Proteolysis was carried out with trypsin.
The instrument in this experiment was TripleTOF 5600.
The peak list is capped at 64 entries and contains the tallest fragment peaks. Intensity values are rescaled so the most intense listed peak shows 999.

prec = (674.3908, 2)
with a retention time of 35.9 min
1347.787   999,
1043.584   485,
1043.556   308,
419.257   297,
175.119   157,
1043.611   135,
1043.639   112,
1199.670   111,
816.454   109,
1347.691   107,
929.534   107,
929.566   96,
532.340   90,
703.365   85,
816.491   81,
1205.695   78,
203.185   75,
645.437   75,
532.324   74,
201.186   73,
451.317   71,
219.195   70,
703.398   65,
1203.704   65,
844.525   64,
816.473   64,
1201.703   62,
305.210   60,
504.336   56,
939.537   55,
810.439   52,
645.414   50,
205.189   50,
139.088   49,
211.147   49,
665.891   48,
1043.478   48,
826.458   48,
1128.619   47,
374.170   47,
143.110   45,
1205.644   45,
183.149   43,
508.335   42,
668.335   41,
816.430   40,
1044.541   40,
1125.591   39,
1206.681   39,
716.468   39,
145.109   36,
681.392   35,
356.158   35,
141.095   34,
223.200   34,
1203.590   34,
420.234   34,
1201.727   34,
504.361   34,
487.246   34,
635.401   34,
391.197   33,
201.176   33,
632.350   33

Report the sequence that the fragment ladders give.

With m/z 674.3908 and charge 2+, the precursor has a neutral mass of 1346.767 Da.

The y series is read from the C-terminus and starts from water plus a proton (19.018):
y1 175.119: +156.101 = R
y3 391.197: +216.078 = a gap (could be D + T, or E + S, in either order)
y 703.365: +312.168 = an unread stretch
y 816.454: +113.089 = L/I
y 929.534: +113.080 = L/I
Interval from the last y ion to the full peptide (MH+): 418.24 = N with the terminal +304.21

b ions in order from the N-terminus, measured from a proton (1.007):
b1 419.257: +418.250 = N with the terminal +304.21
b2 532.340: +113.083 = L/I
b3 645.414: +113.074 = L/I
b4 716.468: +71.054 = A
b5 844.525: +128.057 = Q

Between the cleavages of b 844.525 and y 391.197, by the precursor mass: 113.06 = L/I

Together the steps give [+304.2054]-NLLAQL[216.078]R, with each open stretch written as its mass. Read L as L or I.

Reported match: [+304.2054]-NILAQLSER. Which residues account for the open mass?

216.078: SE, 216.075 by calculation
Its calculated mass is 1346.782 Da, and the precursor gives 1346.767.

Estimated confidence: 99%
Marked peaks:
175.12: y1
374.17: y3-17
391.20: y3
419.26: b1
487.25: y4-17
504.34: a2
532.34: b2
645.41: b3
665.89: p-17^2
703.37: y6
716.47: b4
816.45: y7
844.53: b5
929.53: y8
1347.79: p